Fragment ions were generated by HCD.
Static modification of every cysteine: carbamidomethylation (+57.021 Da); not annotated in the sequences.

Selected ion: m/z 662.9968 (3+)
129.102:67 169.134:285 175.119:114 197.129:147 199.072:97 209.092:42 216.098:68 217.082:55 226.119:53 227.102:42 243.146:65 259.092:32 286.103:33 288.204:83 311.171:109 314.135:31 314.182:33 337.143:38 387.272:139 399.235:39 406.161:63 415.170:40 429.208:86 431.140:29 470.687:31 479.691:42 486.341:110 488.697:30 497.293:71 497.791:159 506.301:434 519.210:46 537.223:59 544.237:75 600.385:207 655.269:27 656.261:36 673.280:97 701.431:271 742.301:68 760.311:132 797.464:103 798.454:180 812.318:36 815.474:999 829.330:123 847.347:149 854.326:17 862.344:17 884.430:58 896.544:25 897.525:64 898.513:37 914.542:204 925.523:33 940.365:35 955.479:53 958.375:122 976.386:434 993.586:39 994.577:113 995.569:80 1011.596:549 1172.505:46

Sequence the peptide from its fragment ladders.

The precursor at m/z 662.9968, charge 3+, has a neutral mass of 1985.969 Da.

The y-ion series, read from the C-terminus, with a start of 19.018 (water plus a proton):
y1 175.119: +156.101 = R
y2 288.204: +113.085 = L/I
y3 387.272: +99.068 = V
y4 486.341: +99.069 = V
y5 600.385: +114.044 = N
y6 701.431: +101.046 = T
y7 815.474: +114.043 = N
y8 914.542: +99.068 = V
y9 1011.596: +97.054 = P
Remaining mass between the last y ion and MH+: 975.38 = an open gap

b ladder from the N-terminus, baseline proton = 1.007:
b2 243.146: +242.139 = perhaps E + L/I, or K + N (order unknown)
b3 314.182: +71.036 = A
b4 429.208: +115.026 = D
b5 544.237: +115.029 = D
b6 673.280: +129.043 = E
b7 760.311: +87.031 = S
b8 847.347: +87.036 = S
b9 976.386: +129.039 = E
b11 1172.505: +196.119 = perhaps P + V (order unknown)

Putting the steps together: <242.139>ADDESSEPVNTNVVLR. This is not a full sequence. I and L are not distinguished.

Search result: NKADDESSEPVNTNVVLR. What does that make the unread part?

NK accounts for the 242.139 gap (calc. 242.138).
Peptide mass: 1985.965 Da (calculated).

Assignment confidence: very strong
Labelled peaks: 169.134 (internal-PV-CO); 175.119 (y1); 197.129 (internal-PV); 199.072 (internal-ES-H2O); 209.092 (internal-EP-H2O); 216.098 (internal-NT); 217.082 (internal-ES); 226.119 (b2-NH3); 227.102 (internal-EP); 243.146 (b2); 288.204 (y2); 311.171 (internal-PVN); 314.135 (internal-SEP); 314.182 (b3); 337.143 (b6(2+)); 387.272 (y3); 399.235 (y7-H2O(2+)); 415.170 (b8-H2O(2+)); 429.208 (b4); 431.140 (internal-ADDE); 479.691 (b9-H2O(2+)); 486.341 (y4); 488.697 (b9(2+)); 497.293 (y9-H2O(2+)); 497.791 (y9-NH3(2+)); 506.301 (y9(2+)); 537.223 (b10(2+)); 544.237 (b5); 600.385 (y5); 655.269 (b6-H2O); 673.280 (b6); 701.431 (y6); 742.301 (b7-H2O); 760.311 (b7); 797.464 (y7-H2O); 798.454 (y7-NH3); 815.474 (y7); 829.330 (b8-H2O); 847.347 (b8); 914.542 (y8); 958.375 (b9-H2O); 976.386 (b9); 993.586 (y9-H2O); 994.577 (y9-NH3); 1011.596 (y9); 1172.505 (b11)